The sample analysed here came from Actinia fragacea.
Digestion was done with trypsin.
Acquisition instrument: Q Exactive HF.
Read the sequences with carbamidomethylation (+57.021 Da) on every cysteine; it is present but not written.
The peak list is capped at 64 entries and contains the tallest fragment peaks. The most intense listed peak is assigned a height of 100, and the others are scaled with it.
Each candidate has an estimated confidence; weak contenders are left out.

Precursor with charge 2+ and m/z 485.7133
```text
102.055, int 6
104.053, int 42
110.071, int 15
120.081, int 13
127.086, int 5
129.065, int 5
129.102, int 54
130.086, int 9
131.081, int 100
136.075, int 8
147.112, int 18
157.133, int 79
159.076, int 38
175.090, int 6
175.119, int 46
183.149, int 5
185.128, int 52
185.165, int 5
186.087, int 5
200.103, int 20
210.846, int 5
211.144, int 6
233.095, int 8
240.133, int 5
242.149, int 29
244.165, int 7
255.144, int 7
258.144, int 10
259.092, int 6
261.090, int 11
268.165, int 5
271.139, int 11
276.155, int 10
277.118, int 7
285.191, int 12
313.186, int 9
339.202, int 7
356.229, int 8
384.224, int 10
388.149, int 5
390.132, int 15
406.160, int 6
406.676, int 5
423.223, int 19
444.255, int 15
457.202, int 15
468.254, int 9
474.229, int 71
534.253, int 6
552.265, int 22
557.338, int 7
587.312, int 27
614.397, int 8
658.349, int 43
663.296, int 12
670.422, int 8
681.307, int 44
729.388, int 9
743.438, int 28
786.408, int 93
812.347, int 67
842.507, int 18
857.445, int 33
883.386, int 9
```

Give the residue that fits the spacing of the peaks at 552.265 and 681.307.
Observed difference: 129.042. Matching residue: glutamate (E). Residue mass: 129.043.

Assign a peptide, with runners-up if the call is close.
SAMEEFEK
Estimated confidence: confident
Not ruled out: none

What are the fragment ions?
147.112 (y1), 276.155 (y2), 423.223 (y3), 552.265 (y4), 681.307 (y5), 812.347 (y6), 406.676 (y6++), 883.386 (y7), 159.076 (b2), 129.102 (y1-H2O), 130.086 (y1-NH3), 258.144 (y2-H2O), 534.253 (y4-H2O), 663.296 (y5-H2O), 131.081 (a2), 388.149 (internal-EEF-H2O), 390.132 (internal-MEE), 406.160 (internal-EEF), 102.055 (imm E), 104.053 (imm M), 120.081 (imm F)

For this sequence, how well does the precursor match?
From the calculated m/z, 485.7130, an error of +0.7 ppm follows.

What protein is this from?
Mitochondrial import receptor subunit TOM70-like (LOC116292097, A0A6P8HRE5, Actinia tenebrosa), residues 412 to 419.

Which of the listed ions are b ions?
b2.